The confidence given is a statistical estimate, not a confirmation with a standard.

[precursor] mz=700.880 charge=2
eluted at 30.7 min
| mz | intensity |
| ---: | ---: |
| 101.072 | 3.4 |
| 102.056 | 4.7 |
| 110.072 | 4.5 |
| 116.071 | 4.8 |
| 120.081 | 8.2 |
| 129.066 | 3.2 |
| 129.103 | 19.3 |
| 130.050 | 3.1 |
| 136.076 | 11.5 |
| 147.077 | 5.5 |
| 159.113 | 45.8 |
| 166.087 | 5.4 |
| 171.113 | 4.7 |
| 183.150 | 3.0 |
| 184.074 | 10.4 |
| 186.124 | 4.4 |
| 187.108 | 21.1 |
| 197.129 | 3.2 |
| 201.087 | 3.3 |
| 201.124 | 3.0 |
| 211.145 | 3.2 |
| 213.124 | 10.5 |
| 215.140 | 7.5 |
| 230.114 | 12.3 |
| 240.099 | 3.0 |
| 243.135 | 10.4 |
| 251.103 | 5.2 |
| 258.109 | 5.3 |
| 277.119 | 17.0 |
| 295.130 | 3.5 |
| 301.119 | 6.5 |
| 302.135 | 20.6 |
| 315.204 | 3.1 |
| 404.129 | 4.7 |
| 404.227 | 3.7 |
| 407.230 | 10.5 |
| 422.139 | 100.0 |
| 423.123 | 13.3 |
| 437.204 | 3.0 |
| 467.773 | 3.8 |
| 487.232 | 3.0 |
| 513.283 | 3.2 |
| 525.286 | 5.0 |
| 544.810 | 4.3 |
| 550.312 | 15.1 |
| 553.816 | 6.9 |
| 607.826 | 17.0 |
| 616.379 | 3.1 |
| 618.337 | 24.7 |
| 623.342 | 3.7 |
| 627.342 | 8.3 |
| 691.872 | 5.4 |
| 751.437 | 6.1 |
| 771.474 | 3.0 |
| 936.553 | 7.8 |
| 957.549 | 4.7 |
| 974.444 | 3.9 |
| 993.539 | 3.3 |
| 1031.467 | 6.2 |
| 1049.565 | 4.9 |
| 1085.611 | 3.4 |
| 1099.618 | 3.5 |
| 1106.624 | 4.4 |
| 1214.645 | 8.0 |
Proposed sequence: SVDYGKKSKLEF (near certain)
Modified residues: none | Measured neutral mass: 1399.745 Da | Order not fixed by the main ion series: S1-V2, G5-K6, S8-K9
Ion assignments: 166.087 -> y1, 295.130 -> y2, 623.342 -> y5, 751.437 -> y6, 936.553 -> y8, 1099.618 -> y9, 550.312 -> y9++, 1214.645 -> y10, 607.826 -> y10++, 187.108 -> b2, 302.135 -> b3, 993.539 -> b9, 1106.624 -> b10, 553.816 -> b10++, 618.337 -> b11++, 277.119 -> y2-H2O, 544.810 -> b10-H2O++, 159.113 -> a2, 691.872 -> p-H2O++, 186.124 -> GK internal, 215.140 -> LE-CO internal, 243.135 -> LE internal, 102.056 -> immonium E, 120.081 -> immonium F, 136.076 -> immonium Y

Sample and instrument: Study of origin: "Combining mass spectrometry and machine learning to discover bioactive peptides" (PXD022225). The sample was taken from Mus musculus. Sample details: material: brain; strain: C57BL/KS; genotype: Lepr db/+; health: lean control; time: age 15 weeks. Sample preparation did not include digestion with a protease. Fragmented by HCD.